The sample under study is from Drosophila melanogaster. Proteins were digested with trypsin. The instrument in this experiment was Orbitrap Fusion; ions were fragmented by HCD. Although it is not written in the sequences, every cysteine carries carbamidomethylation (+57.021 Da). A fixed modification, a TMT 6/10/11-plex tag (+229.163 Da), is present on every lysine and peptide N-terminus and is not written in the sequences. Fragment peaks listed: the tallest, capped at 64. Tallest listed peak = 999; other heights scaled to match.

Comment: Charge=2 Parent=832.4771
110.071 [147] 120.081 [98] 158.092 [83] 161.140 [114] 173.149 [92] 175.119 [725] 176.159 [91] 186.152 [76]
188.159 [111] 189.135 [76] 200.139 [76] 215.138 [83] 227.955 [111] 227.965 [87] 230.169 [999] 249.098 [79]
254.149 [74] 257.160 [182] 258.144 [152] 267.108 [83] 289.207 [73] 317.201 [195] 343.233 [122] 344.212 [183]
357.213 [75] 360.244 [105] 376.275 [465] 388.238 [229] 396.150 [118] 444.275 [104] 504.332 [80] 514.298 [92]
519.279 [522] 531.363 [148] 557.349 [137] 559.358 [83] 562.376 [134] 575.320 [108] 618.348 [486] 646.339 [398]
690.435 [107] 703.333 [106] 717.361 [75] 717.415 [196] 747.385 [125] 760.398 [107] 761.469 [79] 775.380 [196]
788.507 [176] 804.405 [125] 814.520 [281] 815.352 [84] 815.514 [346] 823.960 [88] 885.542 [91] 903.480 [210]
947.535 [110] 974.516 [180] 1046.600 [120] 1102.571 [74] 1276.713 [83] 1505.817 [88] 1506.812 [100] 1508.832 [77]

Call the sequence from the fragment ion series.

With m/z 832.4771 and charge 2+, the precursor has a neutral mass of 1662.940 Da.

The y series goes from the C-terminus, and its starting value is water plus a proton (19.018):
y1 376.275: +357.257 = K(+229.16)
y3 562.376: +186.101 = a mass that would fit S + V
y4 690.435: +128.059 = Q
y5 761.469: +71.034 = A
y 947.535: +186.066 = a mass that would fit W, or A + D, or E + G
y 1046.600: +99.065 = V
y 1276.713: +230.113 = a mass that would fit M + V
End of the y ladder to MH+: 387.23 = a mass that would fit A + S, or G + T, after taking off the terminal +229.16

b ladder as read from the N-terminus, with a proton (1.007) as the base:
b1 317.201: +316.194 = S with the terminal +229.16
b2 388.238: +71.037 = A
b3 519.279: +131.041 = M
b4 618.348: +99.069 = V
b5 717.415: +99.067 = V
b 903.480: +186.065 = a mass that would fit W, or A + D, or E + G
b 974.516: +71.036 = A
b 1102.571: +128.055 = Q
Last b ion to whole peptide (MH+, less water): 543.37 = unidentified residues

Sequence with mass gaps: SAMVV{186.065}AQ{186.101}K.

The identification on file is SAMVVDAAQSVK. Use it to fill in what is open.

The gap of 186.065 is DA, calculated 186.064.
The gap of 186.101 is SV, calculated 186.100.
Whole peptide: calculated 1662.938 Da, measured 1662.940.

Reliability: 0.99
Labelled peaks: 230.169 intact tag, 519.279 b3, 618.348 b4, 376.275 y1, 388.238 b2, 903.480 b7, 717.415 b5, 317.201 b1, 974.516 b8, 562.376 y3, 1046.600 y8, 947.535 y7, 690.435 y4, 360.244 a2, 823.960 p-NH3++, 1276.713 y10, 761.469 y5, 1102.571 b9, 289.207 a1